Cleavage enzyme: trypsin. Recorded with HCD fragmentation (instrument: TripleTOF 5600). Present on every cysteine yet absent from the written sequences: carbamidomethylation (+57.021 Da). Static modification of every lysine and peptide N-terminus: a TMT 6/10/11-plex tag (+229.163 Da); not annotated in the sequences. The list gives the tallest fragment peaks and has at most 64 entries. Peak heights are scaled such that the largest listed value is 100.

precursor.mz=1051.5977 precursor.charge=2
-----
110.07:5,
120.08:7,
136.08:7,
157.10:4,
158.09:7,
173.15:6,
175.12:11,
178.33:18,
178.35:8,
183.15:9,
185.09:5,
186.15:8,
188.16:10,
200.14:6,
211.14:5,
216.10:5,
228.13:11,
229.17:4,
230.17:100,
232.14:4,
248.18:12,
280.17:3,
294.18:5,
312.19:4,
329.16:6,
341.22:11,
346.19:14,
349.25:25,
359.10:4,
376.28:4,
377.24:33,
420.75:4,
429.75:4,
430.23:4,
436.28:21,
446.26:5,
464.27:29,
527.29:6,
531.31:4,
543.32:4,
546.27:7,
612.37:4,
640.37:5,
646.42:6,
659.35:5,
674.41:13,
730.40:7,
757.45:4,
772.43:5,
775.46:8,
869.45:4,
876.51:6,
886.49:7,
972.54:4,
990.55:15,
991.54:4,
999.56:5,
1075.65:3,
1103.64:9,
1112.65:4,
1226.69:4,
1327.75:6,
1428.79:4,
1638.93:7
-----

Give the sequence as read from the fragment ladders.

A precursor at m/z 1051.5977 with charge 2+ means a neutral mass of 2101.181 Da.

y series, read from the C-terminus, starting from water plus a proton (19.018):
y1 175.12: +156.10 = R
y2 232.14: +57.02 = G
y3 346.19: +114.05 = N
y5 546.27: +200.08 = a gap (could be A + E, in either order)
y6 659.35: +113.08 = L/I
y7 772.43: +113.08 = L/I
y8 886.49: +114.06 = N
y9 999.56: +113.07 = L/I
y10 1112.65: +113.09 = L/I
y11 1226.69: +114.04 = N
y12 1327.75: +101.06 = T
y13 1428.79: +101.04 = T
y15 1638.93: +210.14 = a gap (could be L/I + P, in either order)
How far from the last y ion to MH+? 463.26 = a gap (could be A + Y, or F + S, or H + P, after taking off the terminal +229.16, in either order)

b series, N-terminal residue first, counted from a proton (1.007):
b1 377.24: +376.23 = F with the terminal +229.16
b2 464.27: +87.03 = S
b4 674.41: +210.14 = a gap (could be L/I + P, in either order)
b5 775.46: +101.05 = T
b6 876.51: +101.05 = T
b7 990.55: +114.04 = N
b8 1103.64: +113.09 = L/I

Combined: FS[210.14]TTNLLNLL[200.08]NGR. These steps give only the mass of each gap. L is written for L/I.

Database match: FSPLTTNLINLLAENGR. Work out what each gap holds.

210.14 = PL (calculated 210.137)
200.08 = AE (calculated 200.080)
Calculated mass 2101.173 Da; observed 2101.181 Da.

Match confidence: 99%
Annotated peaks: 175.12 is y1 +R, 232.14 is y2 +G, 346.19 is y3 +N, 546.27 is y5 +AE, 659.35 is y6 +L, 772.43 is y7 +L, 886.49 is y8 +N, 999.56 is y9 +I, 1112.65 is y10 +L, 1226.69 is y11 +N, 1327.75 is y12 +T, 1428.79 is y13 +T, 1638.93 is y15 +PL, 377.24 is b1 +F, 464.27 is b2 +S, 674.41 is b4 +PL, 775.46 is b5 +T, 876.51 is b6 +T, 990.55 is b7 +N, 1103.64 is b8 +L, 158.09 is y1-NH3, 329.16 is y3-NH3, 869.45 is y8-NH3, 446.26 is b2-H2O, 543.32 is b3-H2O, 757.45 is b5-H2O, 972.54 is b7-H2O, 349.25 is a1, 436.28 is a2, 646.42 is a4, 157.10 is int. SP-CO, 183.15 is int. PL-CO, 185.09 is int. SP, 200.14 is int. NL-CO, 211.14 is int. PL, 216.10 is int. TN, 228.13 is int. NL, 294.18 is int. PLT-H2O, 312.19 is int. PLT, 341.22 is int. NLI, 430.23 is int. LTTN, 527.29 is int. PLTTN, 640.37 is int. PLTTNL, 120.08 is immonium F, 230.17 is cleaved tag